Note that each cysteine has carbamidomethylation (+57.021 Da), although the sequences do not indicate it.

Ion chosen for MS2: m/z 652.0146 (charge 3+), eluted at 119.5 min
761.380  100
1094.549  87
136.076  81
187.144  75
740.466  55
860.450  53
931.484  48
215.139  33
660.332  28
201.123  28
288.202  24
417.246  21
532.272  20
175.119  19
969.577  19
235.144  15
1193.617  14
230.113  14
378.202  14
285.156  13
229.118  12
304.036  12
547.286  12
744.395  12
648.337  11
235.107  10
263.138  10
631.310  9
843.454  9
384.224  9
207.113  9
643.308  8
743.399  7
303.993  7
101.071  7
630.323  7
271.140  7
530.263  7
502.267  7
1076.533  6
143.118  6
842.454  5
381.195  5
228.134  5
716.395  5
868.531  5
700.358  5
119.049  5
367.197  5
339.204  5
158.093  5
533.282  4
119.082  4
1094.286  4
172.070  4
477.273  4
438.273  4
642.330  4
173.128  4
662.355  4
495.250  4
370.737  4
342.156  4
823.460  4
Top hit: TLYVGNLVYAVTQDELR (firm, 99%)
Modified residues: none
Molecular formula: C88H140N22O28
Precursor mass error: +0.6 ppm
Bond coverage: 14 of 16
Neutral mass: 1953.022 Da
Order not shown by the fragments: T1-L2, G5-N6
Peak labels:
immonium Q: 101.071
immonium Y: 136.076
y1-NH3: 158.093
int. GN: 172.070
int. VT-CO: 173.128
y1: 175.119
a2: 187.144
int. VT: 201.123
int. YA-CO: 207.113
b2: 215.139
int. NL: 228.134
int. TQ: 230.113
int. YA: 235.107
int. YV-CO: 235.144
int. YV: 263.138
int. VGN: 271.140
int. GNL: 285.156
y2: 288.202
b3: 378.202
y6++: 381.195
int. VGNL: 384.224
y3: 417.246
b4: 477.273
y4: 532.272
b6-H2O: 630.323
b6-NH3: 631.310
y5-NH3: 643.308
b6: 648.337
y5: 660.332
b7-NH3: 744.395
y6: 761.380
b8-NH3: 843.454
y7: 860.450
y8: 931.484
y9-H2O: 1076.533
y9: 1094.549
y10: 1193.617

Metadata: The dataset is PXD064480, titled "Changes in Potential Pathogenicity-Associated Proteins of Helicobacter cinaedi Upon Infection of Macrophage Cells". Organism(s): Helicobacter cinaedi CCUG 18818 = ATCC BAA-847. Experimental condition: strain: ATCC BAA-847. Proteins were digested with trypsin. The measurements were made on Q Exactive HF.